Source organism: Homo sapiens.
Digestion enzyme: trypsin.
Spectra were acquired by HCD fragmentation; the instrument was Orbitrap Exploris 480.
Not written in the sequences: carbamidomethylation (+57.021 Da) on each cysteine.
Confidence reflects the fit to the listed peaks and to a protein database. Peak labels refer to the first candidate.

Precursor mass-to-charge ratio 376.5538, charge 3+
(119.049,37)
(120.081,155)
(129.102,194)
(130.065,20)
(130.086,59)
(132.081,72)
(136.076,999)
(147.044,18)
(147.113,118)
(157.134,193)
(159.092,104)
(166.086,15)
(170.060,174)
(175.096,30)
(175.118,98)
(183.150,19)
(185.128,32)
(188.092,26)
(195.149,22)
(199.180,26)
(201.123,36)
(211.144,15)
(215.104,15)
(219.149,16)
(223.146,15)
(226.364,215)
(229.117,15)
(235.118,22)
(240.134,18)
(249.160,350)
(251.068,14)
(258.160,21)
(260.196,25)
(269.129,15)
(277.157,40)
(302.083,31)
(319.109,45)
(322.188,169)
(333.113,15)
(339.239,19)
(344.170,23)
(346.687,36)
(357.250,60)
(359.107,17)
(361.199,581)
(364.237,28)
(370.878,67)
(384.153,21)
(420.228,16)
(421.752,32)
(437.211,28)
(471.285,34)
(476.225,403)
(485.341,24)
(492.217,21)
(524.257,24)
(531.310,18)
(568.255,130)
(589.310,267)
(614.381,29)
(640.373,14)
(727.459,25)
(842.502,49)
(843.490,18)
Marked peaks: 129.102: y1-18, 147.113: y1, 159.092: imm(W), 370.878: p-17^3, 357.250: y3, 130.086: y1-17, 842.502: y7, 471.285: y8^2, 421.752: y7^2, 614.381: y5, 364.237: y6^2, 260.196: y2, 727.459: y6, 485.341: y4, 258.160: a2, 339.239: y3-18
Proposed peptide: WVDLEKPLK [very likely]
Formula: C54H86N12O14
Calculated monoisotopic mass: 1126.6386 Da
Error: +0.8 ppm
Matched intensity: 16%
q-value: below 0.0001
From protein: Tyrosine-protein phosphatase non-receptor type 21 (PTPN21, Q16825)
Protein positions: 77-85
Organism: Homo sapiens
Observed mass: 1126.640 Da
Order not shown by the fragments: none